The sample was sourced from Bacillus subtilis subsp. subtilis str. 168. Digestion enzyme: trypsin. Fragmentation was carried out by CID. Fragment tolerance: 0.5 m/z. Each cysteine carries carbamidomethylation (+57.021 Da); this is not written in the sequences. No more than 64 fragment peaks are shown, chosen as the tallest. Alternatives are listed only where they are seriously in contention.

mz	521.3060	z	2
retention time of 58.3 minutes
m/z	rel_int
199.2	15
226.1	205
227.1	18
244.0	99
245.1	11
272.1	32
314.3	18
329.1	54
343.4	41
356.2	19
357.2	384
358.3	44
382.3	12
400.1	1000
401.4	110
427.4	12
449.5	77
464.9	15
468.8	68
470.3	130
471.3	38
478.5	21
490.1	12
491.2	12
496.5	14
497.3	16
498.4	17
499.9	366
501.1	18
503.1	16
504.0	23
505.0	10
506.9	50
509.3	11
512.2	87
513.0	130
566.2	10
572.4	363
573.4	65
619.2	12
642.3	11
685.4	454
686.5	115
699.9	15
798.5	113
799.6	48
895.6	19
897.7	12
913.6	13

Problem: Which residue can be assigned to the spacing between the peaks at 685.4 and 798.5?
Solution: Delta = 113.1; match: leucine or isoleucine (L/I) (residue mass 113.1).

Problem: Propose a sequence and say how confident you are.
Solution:
1) [Carbamyl]-TVIIGDPRK [90%]

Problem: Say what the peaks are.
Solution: 400.1: y(3)+, 685.4: y(6)+, 357.2: b(3)+, 572.4: y(5)+, 226.1: b(2)-H2O+, 470.3: b(4)+, 686.5: y(6)+ iso1, 798.5: y(7)+, 244.0: b(2)+, 512.2: parent-H2O++, 449.5: y(8)++, 573.4: y(5)+ iso1, 329.1: a(3)+, 799.6: y(7)+ iso1, 358.3: b(3)+ iso1, 343.4: y(6)++, 471.3: b(4)+ iso1

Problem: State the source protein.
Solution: Leucine dehydrogenase (yqiT, P54531), residues 81 to 89.